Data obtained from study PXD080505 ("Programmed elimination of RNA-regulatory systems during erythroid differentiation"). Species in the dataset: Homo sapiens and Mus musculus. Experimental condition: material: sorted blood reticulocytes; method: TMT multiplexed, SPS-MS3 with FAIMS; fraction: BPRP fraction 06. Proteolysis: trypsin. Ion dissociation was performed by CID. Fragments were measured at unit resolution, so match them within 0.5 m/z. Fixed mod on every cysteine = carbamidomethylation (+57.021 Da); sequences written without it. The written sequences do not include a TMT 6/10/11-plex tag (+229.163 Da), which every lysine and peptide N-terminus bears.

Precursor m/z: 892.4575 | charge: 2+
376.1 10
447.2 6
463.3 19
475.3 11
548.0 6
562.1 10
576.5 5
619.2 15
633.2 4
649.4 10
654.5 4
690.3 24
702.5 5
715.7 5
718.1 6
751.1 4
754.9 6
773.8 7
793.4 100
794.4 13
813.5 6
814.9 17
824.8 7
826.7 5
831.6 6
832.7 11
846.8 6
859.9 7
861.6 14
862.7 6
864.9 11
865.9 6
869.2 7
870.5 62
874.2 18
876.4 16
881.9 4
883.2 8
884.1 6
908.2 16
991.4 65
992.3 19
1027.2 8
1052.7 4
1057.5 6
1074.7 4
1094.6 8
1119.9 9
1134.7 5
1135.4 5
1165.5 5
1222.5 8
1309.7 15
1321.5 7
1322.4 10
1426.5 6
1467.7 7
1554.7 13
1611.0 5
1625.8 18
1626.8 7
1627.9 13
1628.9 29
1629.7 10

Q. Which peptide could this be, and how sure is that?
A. SGTSGAWDCGLSK
Probability: 99%

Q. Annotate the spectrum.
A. y1 = 376.1; a3 = 447.2; y2 = 463.3; b3 = 475.3; y7++ = 548.0; b4 = 562.1; y3 = 576.5; b5 = 619.2; y4 = 633.2; b6 = 690.3; y5 = 793.4; y5 isotope = 794.4; b7 = 876.4; y6 = 908.2; b8 = 991.4; b8 isotope = 992.3; y7 = 1094.6; y8 = 1165.5; y9 = 1222.5; y10 = 1309.7; b11 = 1321.5; y12 = 1467.7

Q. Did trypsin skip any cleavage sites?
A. Missed cleavages: none.

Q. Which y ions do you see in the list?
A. y1, y2, y3, y4, y5, y6, y7, y8, y9, y10 and y12.